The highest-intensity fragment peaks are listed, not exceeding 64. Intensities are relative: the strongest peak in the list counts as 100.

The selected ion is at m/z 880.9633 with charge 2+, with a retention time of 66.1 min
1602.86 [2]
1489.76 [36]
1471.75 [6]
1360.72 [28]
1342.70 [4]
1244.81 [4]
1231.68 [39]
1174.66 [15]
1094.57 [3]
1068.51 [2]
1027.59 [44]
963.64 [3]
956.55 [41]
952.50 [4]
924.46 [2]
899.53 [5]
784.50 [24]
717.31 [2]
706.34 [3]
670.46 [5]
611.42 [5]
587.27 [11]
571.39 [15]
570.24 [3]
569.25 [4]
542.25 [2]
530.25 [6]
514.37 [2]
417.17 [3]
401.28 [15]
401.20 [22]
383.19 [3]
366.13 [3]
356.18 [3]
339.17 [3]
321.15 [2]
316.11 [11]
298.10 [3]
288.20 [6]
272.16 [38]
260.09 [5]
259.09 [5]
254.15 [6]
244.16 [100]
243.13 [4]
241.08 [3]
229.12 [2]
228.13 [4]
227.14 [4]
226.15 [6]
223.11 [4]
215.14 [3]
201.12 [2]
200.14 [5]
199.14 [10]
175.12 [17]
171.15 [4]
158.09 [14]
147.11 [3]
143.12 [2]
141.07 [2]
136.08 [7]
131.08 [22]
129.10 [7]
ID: (+57.02)-TLEEGFAGDNVGILLR, 45%
Measured neutral mass: 1759.912 Da
Assigned peaks: 131.08 [a1], 158.09 [y1-NH3], 175.12 [y1], 215.14 [int(LE-CO)], 241.08 [int(EE-H2O)], 243.13 [int(LE)], 244.16 [a2], 254.15 [b2-H2O], 259.09 [int(EE)], 272.16 [b2], 288.20 [y2], 298.10 [int(EEG-H2O)], 316.11 [int(EEG)], 383.19 [b3-H2O], 401.20 [b3], 401.28 [y3], 514.37 [y4], 530.25 [b4], 569.25 [b5-H2O], 571.39 [y5], 587.27 [b5], 670.46 [y6], 784.50 [y7], 899.53 [y8], 956.55 [y9], 1027.59 [y10], 1174.66 [y11], 1231.68 [y12], 1342.70 [y13-H2O], 1360.72 [y13], 1471.75 [y14-H2O], 1489.76 [y14], 1602.86 [y15]

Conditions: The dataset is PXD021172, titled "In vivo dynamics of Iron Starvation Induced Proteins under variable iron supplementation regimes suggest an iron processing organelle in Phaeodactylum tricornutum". Sampled organism(s): Phaeodactylum tricornutum. Sample details: material: cells. For digestion, trypsin was used. The mass spectrometer used for acquisition was Q Exactive Plus.